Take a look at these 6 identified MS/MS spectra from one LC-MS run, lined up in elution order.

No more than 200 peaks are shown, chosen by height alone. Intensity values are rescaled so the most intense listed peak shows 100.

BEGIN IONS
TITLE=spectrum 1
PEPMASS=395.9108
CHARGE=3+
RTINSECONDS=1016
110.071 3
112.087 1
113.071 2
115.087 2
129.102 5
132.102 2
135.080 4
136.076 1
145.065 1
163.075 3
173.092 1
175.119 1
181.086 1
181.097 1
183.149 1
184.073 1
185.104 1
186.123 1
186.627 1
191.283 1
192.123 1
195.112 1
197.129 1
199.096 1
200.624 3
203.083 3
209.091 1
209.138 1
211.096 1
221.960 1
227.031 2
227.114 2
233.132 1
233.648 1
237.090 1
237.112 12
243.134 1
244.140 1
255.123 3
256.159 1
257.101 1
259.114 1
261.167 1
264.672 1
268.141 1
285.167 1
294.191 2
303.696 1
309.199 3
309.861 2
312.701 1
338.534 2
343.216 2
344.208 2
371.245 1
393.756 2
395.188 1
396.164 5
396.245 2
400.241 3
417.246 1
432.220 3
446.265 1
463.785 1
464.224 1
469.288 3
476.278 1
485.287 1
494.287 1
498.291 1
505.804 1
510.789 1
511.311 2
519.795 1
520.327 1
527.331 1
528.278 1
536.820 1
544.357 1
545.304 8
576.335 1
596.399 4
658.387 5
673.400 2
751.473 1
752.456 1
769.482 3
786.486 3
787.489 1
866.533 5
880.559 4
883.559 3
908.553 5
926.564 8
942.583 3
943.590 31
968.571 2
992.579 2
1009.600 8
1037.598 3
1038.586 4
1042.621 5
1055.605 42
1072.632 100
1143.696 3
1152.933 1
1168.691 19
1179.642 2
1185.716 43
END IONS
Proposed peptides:
- SRRKLQREL, probability 90%
Mods: none
Bond coverage: 6 of 8
Neutral mass: 1184.711 Da
Peaks accounted for:
ion	m/z
p	1185.716
y4	545.304
b7-NH3	908.553
y5	658.387
b8-NH3	1037.598
b3²⁺	200.624
b3	400.241
y7	942.583
y6	786.486
b6	769.482
b4-NH3	511.311
b2-NH3	227.114
y1	132.102
Imm-R-NH3	112.087
b4-NH3²⁺	256.159
y2-H2O	243.134
b5-NH3²⁺	312.701
y3	417.246
y4-NH3	528.278
b4²⁺	264.672
b6-H2O	751.473
b6-NH3	752.456
y6 13C	787.489
b2	244.140

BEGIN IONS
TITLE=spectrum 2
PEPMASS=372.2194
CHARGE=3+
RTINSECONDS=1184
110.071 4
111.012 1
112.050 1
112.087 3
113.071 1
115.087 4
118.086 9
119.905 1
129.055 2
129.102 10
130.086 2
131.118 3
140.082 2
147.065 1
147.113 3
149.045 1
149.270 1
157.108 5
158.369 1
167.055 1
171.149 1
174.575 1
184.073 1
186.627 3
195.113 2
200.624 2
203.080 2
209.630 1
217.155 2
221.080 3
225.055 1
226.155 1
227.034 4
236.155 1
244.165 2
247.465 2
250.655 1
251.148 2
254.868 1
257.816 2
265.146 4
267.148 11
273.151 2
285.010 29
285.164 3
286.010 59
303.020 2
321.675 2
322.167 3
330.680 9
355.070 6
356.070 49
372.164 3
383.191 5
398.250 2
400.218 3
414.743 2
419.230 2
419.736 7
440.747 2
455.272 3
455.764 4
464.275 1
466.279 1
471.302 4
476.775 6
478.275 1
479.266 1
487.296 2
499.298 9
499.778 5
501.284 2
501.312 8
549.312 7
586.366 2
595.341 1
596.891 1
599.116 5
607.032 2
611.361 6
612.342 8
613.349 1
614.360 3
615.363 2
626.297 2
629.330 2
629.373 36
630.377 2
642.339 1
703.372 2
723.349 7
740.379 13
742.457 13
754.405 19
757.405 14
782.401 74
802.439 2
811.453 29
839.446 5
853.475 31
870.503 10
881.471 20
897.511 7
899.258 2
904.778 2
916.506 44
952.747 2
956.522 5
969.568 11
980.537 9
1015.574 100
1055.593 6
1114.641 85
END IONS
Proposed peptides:
- RRSENRVVV, probability 90%
Mods: none
Bond coverage: 7 of 8
Neutral mass: 1113.636 Da
Peaks accounted for:
ion	m/z
p	1114.641
b6-NH3	782.401
b7-NH3	881.471
b8-NH3	980.537
y1	118.086
b2²⁺	157.108
b4²⁺	265.146
Imm-R-NH3	112.087
b5²⁺	322.167
b6²⁺	400.218
y2	217.155
y5	586.366
b5-NH3	626.297
b7-H2O²⁺	440.747
y7	802.439
b3²⁺	200.624

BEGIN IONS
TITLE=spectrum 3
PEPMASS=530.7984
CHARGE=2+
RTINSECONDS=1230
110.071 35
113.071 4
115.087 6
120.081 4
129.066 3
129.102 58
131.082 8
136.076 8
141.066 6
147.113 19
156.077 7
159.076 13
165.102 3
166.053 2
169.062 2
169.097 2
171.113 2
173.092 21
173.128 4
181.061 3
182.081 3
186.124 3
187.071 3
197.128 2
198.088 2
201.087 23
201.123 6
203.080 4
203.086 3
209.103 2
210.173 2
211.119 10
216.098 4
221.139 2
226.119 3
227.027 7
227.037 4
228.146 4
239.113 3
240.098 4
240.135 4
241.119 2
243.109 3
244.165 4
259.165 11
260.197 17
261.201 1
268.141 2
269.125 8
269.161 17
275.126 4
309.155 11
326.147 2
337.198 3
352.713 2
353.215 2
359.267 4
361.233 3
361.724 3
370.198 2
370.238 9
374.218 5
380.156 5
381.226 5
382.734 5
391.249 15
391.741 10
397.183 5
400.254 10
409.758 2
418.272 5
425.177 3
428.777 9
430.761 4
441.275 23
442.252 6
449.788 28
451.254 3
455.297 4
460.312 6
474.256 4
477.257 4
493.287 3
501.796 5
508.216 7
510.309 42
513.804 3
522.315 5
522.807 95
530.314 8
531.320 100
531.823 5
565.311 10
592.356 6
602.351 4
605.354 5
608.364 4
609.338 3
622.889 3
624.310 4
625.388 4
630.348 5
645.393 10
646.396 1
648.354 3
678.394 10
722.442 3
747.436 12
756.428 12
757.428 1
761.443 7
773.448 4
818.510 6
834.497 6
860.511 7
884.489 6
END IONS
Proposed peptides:
- AEVGVKAHHL, probability 95%
Mods: none
Bond coverage: 6 of 9
Neutral mass: 1059.582 Da
Peaks accounted for:
ion	m/z
Imm-H	110.071
b2	201.087
a2	173.092
y2	269.161
y8	860.511
y7	761.443
y7²⁺	381.226
y5	605.354
y4	477.257
y8²⁺	430.761
y6²⁺	352.713

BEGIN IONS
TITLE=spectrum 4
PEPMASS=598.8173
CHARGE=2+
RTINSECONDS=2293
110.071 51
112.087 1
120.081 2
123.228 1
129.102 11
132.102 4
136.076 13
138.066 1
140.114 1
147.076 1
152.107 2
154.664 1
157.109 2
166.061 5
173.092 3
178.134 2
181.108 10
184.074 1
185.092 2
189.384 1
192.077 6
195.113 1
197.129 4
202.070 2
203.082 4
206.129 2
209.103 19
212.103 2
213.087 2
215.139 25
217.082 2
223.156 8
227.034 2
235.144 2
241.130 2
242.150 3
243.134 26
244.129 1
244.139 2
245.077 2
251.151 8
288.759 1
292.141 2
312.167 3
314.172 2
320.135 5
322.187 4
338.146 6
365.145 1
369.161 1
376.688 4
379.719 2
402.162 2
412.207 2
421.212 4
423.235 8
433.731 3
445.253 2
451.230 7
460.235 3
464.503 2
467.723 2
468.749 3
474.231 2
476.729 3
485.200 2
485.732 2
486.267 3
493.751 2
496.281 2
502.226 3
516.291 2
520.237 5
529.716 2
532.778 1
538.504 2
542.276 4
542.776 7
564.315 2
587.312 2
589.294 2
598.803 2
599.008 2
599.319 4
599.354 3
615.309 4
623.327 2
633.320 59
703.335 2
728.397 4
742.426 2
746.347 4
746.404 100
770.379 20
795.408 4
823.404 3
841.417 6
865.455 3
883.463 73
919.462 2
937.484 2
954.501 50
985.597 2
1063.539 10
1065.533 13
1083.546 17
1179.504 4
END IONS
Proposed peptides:
- LEAHLTRDEL, probability 99%
Mods: none
Bond coverage: 7 of 9
Neutral mass: 1195.620 Da
Peaks accounted for:
ion	m/z
y6	746.404
y7	883.463
y5	633.320
Imm-H	110.071
y8	954.501
b2	243.134
a2	215.139
internal AH	209.103
y9	1083.546
b9	1065.533
internal AH-CO	181.108
internal HL-CO	223.156
internal HL	251.151
a4	423.235
b4	451.230
internal EAH	338.146
internal EAH-H2O	320.135
y6-H2O	728.397
y1	132.102
y5-H2O	615.309
internal AHL	322.187
y9²⁺	542.276
internal LTRD	486.267
b8-NH3²⁺	460.235
b8²⁺	468.749
internal TRDE	502.226
y7-H2O	865.455
b2 13C	244.139
b8-NH3	919.462
b5	564.315
internal DE-CO	217.082
b3	314.172
internal DE	245.077
Imm-R-NH3	112.087

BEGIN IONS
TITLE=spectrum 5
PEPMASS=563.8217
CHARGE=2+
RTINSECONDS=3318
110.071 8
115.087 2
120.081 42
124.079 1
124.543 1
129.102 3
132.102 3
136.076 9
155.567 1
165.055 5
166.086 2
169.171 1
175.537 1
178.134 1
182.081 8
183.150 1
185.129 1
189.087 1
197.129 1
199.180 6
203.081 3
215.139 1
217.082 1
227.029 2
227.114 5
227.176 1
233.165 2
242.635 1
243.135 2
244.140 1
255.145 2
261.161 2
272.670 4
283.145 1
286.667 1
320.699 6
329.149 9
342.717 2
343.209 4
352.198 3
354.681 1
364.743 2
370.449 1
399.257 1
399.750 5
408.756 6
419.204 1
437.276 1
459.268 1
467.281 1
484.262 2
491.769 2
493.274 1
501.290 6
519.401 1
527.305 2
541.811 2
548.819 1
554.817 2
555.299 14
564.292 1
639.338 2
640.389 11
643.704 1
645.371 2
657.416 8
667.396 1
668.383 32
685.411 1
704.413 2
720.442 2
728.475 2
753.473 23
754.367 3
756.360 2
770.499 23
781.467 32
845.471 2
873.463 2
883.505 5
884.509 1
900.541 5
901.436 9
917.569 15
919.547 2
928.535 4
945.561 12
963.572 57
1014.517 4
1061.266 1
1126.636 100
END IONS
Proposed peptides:
- SRTRALLFY, probability 99%
Mods: none
Bond coverage: 6 of 8
Neutral mass: 1125.629 Da
Peaks accounted for:
ion	m/z
p	1126.636
Imm-F	120.081
b6-NH3	668.383
b7-NH3	781.467
a8	917.569
b8	945.561
Imm-Y	136.076
y2	329.149
y1	182.081
a6	657.416
b4	501.290
y7	883.505
b2-NH3	227.114
b7²⁺	399.750
b6²⁺	343.209
b8-NH3	928.535
b4-NH3	484.262
p-H2O²⁺	554.817
b6	685.411
b5²⁺	286.667
b6-H2O	667.396
y7 13C	884.509
b4-NH3²⁺	242.635
Further peaks fit a co-eluting peptide: LLFDRPMHV/2 at m/z 564.31, with b2 227.176, y2 255.145, y5 639.338, b5 645.371, y6 754.367, b7 873.463, y7 901.436, y8 1014.517

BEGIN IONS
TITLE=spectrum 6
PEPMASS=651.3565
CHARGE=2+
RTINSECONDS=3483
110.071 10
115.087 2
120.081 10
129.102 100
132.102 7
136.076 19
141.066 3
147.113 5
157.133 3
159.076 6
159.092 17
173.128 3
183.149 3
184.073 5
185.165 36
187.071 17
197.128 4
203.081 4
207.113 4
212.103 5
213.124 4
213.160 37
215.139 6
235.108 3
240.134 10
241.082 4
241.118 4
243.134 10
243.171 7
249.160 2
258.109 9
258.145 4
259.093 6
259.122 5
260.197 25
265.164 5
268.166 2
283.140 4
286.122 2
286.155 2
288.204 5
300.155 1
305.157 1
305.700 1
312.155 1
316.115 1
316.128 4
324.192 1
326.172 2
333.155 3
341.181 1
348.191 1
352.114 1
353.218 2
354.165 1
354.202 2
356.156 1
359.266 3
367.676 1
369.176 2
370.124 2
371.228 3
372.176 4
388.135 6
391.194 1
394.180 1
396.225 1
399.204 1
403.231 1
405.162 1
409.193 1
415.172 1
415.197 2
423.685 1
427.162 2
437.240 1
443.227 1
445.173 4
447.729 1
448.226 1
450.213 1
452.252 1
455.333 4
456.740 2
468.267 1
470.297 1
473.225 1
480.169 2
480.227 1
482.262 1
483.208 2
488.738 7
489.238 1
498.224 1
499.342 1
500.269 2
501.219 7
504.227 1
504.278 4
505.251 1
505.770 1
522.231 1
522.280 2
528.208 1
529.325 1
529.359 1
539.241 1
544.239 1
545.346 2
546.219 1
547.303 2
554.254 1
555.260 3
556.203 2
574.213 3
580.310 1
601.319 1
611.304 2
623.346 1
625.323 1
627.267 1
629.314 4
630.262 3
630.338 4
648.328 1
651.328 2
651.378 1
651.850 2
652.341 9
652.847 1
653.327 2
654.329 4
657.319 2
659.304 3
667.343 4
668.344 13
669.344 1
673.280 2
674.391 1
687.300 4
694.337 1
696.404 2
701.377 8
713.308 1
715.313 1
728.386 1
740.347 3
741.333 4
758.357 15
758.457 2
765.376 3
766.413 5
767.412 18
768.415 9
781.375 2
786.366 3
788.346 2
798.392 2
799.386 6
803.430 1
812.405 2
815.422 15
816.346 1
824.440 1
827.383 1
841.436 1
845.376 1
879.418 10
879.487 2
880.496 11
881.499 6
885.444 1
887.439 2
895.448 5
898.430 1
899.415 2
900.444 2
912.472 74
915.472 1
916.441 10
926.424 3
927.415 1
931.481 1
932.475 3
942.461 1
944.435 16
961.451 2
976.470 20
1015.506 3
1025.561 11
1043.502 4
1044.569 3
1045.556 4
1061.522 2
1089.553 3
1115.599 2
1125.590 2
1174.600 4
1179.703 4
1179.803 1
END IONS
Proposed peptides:
- VLLPNAM[Oxidation]RMQL, probability 95%
Mods: oxidation on M7
Bond coverage: 7 of 10
Neutral mass: 1300.698 Da
Peaks accounted for:
ion	m/z
y8-CH4SO	912.472
b2	213.160
a2	185.165
y8	976.470
y7-CH4SO	815.422
y9-CH4SO	1025.561
y2-NH3	243.134
y7	879.418
y6-CH4SO	701.377
y8²⁺	488.738
y1	132.102
y5-CH4SO	630.338
y6	765.376
y9	1089.553
y8-CH4SO²⁺	456.740
y4	547.303
y8-NH3²⁺	480.227
y8²⁺ 13C	489.238
y5	694.337
Further peaks fit a co-eluting peptide: KELEEEWVKL/2 at m/z 651.85, with b2 258.145, y2 260.197, y3 359.266, b3 371.228, b4 500.269, y4 545.346, b5 629.314, y5 674.391, b6 758.357, y6 803.430, y7 932.475, b7 944.435, b8 1043.502, y8 1045.556, y9 1174.600

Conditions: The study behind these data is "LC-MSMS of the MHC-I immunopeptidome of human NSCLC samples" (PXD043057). Sample from Homo sapiens. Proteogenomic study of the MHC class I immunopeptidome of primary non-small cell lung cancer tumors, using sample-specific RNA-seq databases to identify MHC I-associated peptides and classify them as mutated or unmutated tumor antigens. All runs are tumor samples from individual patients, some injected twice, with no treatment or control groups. Sample conditions: material: lung tumor tissue; clinical group: non-small cell lung carcinoma; extract: MHC class I immunoprecipitation (W6/32), eluted peptides. Digestion: none; peptides measured without protease treatment. MS/MS acquired on orbitrap.